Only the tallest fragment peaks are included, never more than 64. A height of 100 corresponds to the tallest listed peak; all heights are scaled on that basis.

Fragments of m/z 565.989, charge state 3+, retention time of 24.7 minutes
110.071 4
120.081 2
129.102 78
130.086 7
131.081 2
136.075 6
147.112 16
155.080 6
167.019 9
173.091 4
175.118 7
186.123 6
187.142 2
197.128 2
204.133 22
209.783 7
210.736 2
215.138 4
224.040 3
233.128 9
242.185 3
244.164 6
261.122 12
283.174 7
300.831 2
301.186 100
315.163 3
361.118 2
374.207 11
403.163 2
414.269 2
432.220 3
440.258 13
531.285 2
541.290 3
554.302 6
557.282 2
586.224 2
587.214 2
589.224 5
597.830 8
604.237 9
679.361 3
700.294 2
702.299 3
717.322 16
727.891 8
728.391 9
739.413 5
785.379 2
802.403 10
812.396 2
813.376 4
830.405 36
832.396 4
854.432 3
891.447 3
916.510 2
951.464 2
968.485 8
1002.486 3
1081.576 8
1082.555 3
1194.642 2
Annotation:
175.118  y1
440.258  y4
554.302  y5
739.413  y7
854.432  y8
968.485  y9
1081.576  y10
541.290  y10^2
1194.642  y11
597.830  y11^2
679.361  y12^2
727.891  y13^2
242.185  b2
951.464  y9-NH3
136.075  imm. Y
728.391  y13^2+i
Best candidate: IKPYLLNDGKNPPAR (secure, 99%)
Modified residues: none
Chemical formula: C77H126N22O21
Matched intensity: 17%

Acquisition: Enzyme: trypsin. The measurements were made on Q Exactive HF.